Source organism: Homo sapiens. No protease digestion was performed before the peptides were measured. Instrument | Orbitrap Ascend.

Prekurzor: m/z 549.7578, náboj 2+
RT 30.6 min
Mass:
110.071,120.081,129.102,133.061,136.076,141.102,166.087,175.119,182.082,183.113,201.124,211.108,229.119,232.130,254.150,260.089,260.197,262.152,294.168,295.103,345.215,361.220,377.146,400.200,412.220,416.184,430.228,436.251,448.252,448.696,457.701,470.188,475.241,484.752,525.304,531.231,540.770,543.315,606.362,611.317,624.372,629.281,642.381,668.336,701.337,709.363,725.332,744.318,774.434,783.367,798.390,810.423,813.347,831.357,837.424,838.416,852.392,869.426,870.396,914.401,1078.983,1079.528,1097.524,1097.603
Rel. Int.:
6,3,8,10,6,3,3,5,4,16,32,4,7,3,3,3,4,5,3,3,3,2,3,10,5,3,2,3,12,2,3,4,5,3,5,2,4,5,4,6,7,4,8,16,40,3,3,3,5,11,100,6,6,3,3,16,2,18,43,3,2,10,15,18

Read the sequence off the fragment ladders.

Neutral mass 1097.501 Da (precursor m/z 549.7578, 2+).

Start at 19.018 (water plus a proton) and follow the y series from the C-terminus:
y1 175.119: +156.101 = R
y2 262.152: +87.033 = S
y3 361.220: +99.068 = V
y4 448.252: +87.032 = S
y5 611.317: +163.065 = Y
y6 668.336: +57.019 = G
y7 783.367: +115.031 = D
y8 870.396: +87.029 = S
Remainder from the last y ion to MH+: 228.11 = a mass that would fit D + L/I, or E + V, or M + P

The steps fix [228.11 Da]SDGYSVSR, where a mass stands for residues that they leave open.

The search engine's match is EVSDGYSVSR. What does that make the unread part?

- EV: calculated 228.111, observed 228.11
Whole peptide: calculated 1097.499 Da, measured 1097.501.

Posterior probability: 0.99
Annotation:
- y8, 870.396
- a2, 201.124
- y6, 668.336
- y4, 448.252
- y7, 783.367
- b2, 229.119
- imm(Y), 136.076
- y5, 611.317
- y2, 262.152
- y1, 175.119
- b2-18, 211.108
- b5-18, 470.188
- internal SDG, 260.089
- y8-18, 852.392
- y3, 361.220
Looks chimeric with: EVAPPEYHR (2+), giving y3 475.241, y5 701.337, y6 798.390, y7 869.426